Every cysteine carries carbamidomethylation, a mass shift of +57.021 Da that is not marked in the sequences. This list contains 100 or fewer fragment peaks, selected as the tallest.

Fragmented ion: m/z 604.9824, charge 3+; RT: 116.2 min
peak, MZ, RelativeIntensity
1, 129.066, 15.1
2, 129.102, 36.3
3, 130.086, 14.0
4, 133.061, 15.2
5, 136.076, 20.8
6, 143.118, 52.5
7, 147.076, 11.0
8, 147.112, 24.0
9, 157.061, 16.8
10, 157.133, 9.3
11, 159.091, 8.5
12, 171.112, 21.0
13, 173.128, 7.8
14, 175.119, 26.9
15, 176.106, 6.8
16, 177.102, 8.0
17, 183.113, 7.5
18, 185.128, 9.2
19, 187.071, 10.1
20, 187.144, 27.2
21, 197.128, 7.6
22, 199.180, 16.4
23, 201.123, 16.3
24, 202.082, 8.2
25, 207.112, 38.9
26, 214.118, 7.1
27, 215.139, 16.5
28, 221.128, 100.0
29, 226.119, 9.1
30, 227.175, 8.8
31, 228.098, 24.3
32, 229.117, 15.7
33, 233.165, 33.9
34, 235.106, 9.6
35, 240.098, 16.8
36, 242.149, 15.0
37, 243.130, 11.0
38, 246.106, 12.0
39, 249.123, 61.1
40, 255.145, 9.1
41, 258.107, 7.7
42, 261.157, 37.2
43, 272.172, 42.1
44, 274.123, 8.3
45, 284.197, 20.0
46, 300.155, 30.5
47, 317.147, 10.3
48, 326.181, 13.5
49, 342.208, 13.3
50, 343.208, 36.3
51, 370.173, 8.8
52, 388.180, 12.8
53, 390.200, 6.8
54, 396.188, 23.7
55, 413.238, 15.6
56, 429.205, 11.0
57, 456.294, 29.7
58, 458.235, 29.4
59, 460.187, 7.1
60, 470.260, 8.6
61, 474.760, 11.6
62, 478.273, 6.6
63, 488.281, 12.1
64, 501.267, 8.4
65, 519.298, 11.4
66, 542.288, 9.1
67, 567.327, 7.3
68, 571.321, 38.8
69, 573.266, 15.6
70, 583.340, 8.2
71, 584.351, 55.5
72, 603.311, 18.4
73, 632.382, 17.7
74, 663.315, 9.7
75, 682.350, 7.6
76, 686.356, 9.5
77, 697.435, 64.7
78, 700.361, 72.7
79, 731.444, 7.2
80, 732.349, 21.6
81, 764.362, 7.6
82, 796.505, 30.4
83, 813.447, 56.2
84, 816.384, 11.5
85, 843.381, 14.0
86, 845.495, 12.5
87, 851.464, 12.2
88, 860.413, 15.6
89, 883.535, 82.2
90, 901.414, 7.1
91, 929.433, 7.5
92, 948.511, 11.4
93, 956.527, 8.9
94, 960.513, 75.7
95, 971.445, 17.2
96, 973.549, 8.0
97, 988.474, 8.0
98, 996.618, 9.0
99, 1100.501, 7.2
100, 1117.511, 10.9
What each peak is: y(1)+ = 147.11 | y(2)+ = 261.16 | y(4)+ = 488.28 | y(5)+ = 603.31 | y(6)+ = 732.35 | y(7)+ = 860.41 | y(8)+ = 988.47 | y(9)+ = 1117.51 | b(2)+ = 171.11 | b(3)+ = 284.20 | b(6)+ = 583.34 | y(1)-H2O+ = 129.10 | y(1)-NH3+ = 130.09 | y(7)-NH3+ = 843.38 | y(8)-NH3+ = 971.45 | y(9)-NH3+ = 1100.50 | a(2)+ = 143.12
Peptide: GIILDALEQQEDNINK (0.99)
Modifications: none; Elemental formula: C77H129N21O29; Theoretical neutral mass: 1811.9265 Da; Mass error: -0.6 ppm; Intensity explained: 17%; Source protein: PRA1 family protein 3 (Arl6ip5, Q8R5J9); Precursor neutral mass: 1811.925 Da; Specificity: one end was not made by the enzyme

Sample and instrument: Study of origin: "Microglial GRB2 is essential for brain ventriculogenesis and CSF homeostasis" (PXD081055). The sample originates from Mus musculus. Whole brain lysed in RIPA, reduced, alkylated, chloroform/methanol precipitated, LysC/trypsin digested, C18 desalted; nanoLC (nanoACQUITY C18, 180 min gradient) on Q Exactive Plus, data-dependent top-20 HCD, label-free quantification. The protein sample was treated with trypsin for digestion. Fragmentation: HCD; instrument: Q Exactive Plus.